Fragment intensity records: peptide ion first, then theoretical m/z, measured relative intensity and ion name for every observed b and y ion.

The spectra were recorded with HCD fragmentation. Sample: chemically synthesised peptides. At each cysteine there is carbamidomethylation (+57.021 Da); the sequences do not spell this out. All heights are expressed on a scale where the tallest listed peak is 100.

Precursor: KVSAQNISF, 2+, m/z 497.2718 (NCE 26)
- 166.086 73 [y1]
- 228.171 4 [b2]
- 253.118 100 [y2]
- 257.653 2 [b5^2]
- 314.674 15 [b6^2]
- 366.202 3 [y3]
- 371.216 12 [b7^2]
- 386.240 4 [b4]
- 414.732 36 [b8^2]
- 480.245 3 [y4]
- 608.304 2 [y5]
- 628.341 61 [b6]
- 741.425 98 [b7]
- 828.457 53 [b8]

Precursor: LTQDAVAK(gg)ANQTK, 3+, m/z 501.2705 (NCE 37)
- 147.113 17 [y1]
- 215.139 20 [b2]
- 248.160 26 [y2]
- 376.219 13 [y3]
- 402.222 9 [y6^2]
- 437.741 10 [y7^2]
- 458.225 7 [b4]
- 490.262 46 [y4]
- 529.262 8 [b5]
- 561.299 100 [y5]
- 580.307 2 [y10^2]
- 628.330 4 [b6]
- 803.437 40 [y6]
- 874.474 71 [y7]
- 973.543 19 [y8]
- 1044.580 11 [y9]
- 1159.607 17 [y10]

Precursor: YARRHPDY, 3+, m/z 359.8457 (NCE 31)
- 182.081 28 [y1]
- 196.108 1 [b3^2]
- 274.159 22 [b4^2]
- 297.108 13 [y2]
- 342.688 61 [b5^2]
- 391.209 16 [b3]
- 394.161 12 [y3]
- 422.215 2 [y6^2]
- 448.728 100 [b7^2]
- 457.733 47 [y7^2]
- 547.310 43 [b4]

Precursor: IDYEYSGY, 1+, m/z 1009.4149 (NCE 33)
- 182.081 25 [y1]
- 229.118 58 [b2]
- 239.103 36 [y2]
- 326.135 33 [y3]
- 392.182 100 [b3]
- 489.198 19 [y4]
- 521.224 65 [b4]
- 618.241 3 [y5]
- 684.288 6 [b5]
- 771.320 3 [b6]

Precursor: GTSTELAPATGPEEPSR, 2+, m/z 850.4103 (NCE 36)
- 159.076 4 [b2]
- 175.119 5 [y1]
- 359.204 32 [y3]
- 488.246 7 [y4]
- 714.342 5 [y6]
- 771.363 10 [y7]
- 828.410 2 [b9]
- 872.411 7 [y8]
- 943.448 6 [y9]
- 1040.501 100 [y10]
- 1111.538 27 [y11]
- 1224.622 12 [y12]
- 1353.664 4 [y13]

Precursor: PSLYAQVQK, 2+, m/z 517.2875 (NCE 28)
- 147.113 51 [y1]
- 185.092 45 [b2]
- 275.171 9 [y2]
- 298.176 23 [b3]
- 374.240 9 [y3]
- 461.239 5 [b4]
- 502.298 8 [y4]
- 532.277 5 [b5]
- 573.336 37 [y5]
- 660.335 6 [b6]
- 736.399 65 [y6]
- 759.404 9 [b7]
- 849.483 60 [y7]
- 936.515 100 [y8]

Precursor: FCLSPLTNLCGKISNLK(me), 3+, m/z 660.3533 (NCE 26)
- 308.106 48 [b2]
- 421.190 13 [b3]
- 475.287 2 [y4]
- 508.222 9 [b4]
- 580.826 2 [y10^2]
- 588.372 2 [y5]
- 631.350 5 [y11^2]
- 687.892 3 [y12^2]
- 736.419 86 [y13^2]
- 773.488 2 [y7]
- 779.935 81 [y14^2]
- 836.477 100 [y15^2]
- 916.492 9 [y16^2]
- 933.519 4 [y8]
- 1046.603 1 [y9]
- 1160.646 1 [y10]

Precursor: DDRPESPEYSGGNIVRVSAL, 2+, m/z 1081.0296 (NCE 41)
- 132.102 8 [y1]
- 203.139 9 [y2]
- 231.061 27 [b2]
- 387.162 100 [b3]
- 484.215 9 [b4]
- 545.341 22 [y5]
- 588.744 8 [b10^2]
- 613.258 48 [b5]
- 644.409 17 [y6]
- 700.290 30 [b6]
- 757.493 9 [y7]
- 797.342 6 [b7]
- 886.914 11 [b16^2]
- 926.385 53 [b8]
- 928.557 7 [y9]
- 966.003 73 [y18^2]
- 979.964 7 [b18^2]
- 985.579 28 [y10]
- 1023.516 69 [y19^2]
- 1072.611 44 [y11]
- 1089.448 20 [b9]
- 1235.674 29 [y12]
- 1290.523 9 [b12]
- 1364.717 11 [y13]
- 1404.566 17 [b13]
- 1461.770 28 [y14]
- 1548.802 11 [y15]